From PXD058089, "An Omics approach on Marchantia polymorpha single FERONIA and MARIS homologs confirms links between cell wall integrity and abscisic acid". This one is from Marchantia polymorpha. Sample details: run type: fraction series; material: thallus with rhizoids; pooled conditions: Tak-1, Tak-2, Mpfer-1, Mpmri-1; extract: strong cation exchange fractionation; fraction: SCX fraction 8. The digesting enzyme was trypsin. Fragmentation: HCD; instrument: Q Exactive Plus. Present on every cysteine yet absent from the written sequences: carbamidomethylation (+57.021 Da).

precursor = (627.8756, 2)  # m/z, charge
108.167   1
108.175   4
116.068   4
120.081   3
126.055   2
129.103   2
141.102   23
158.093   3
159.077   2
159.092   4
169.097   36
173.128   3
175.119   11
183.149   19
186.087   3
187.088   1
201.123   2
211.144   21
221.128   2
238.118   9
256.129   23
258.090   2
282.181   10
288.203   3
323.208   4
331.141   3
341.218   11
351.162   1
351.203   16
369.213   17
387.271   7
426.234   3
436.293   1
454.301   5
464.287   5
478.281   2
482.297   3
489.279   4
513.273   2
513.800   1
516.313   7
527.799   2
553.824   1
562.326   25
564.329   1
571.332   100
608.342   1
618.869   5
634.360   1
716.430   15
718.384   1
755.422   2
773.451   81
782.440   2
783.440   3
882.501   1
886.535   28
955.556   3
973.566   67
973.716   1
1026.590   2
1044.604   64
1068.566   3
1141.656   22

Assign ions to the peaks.
175.119 → y1 +R
288.203 → y2 +L
387.271 → y3 +V
516.313 → y4 +E
716.430 → y6 +SL
773.451 → y7 +G
886.535 → y8 +L
973.566 → y9 +S
1044.604 → y10 +A
1141.656 → y11 +P
571.332 → y11 2+
211.144 → b2 +IP
282.181 → b3 +A
369.213 → b4 +S
482.297 → b5 +L
158.093 → y1-NH3
955.556 → y9-H2O
478.281 → y9-H2O 2+
1026.590 → y10-H2O
513.800 → y10-H2O 2+
562.326 → y11-H2O 2+
351.203 → b4-H2O
464.287 → b5-H2O
608.342 → b7-H2O
183.149 → a2
341.218 → a4
454.301 → a5
618.869 → precursor-H2O 2+
141.102 → PA-CO internal
159.077 → AS internal
169.097 → PA internal
173.128 → SL-CO internal
201.123 → SL internal
238.118 → PAS-H2O internal
256.129 → PAS internal
426.234 → PASLG internal

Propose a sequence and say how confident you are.
IPASLGSLEVLR 99%

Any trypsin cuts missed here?
No missed cleavages.

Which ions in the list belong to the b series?
b2, b3, b4 and b5.

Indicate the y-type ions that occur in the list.
y1, y2, y3, y4, y6, y7, y8, y9, y10 and y11.

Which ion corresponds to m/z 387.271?
Assignment for m/z 387.271: y3, i.e. the last 3 residues (VLR), charge 1+.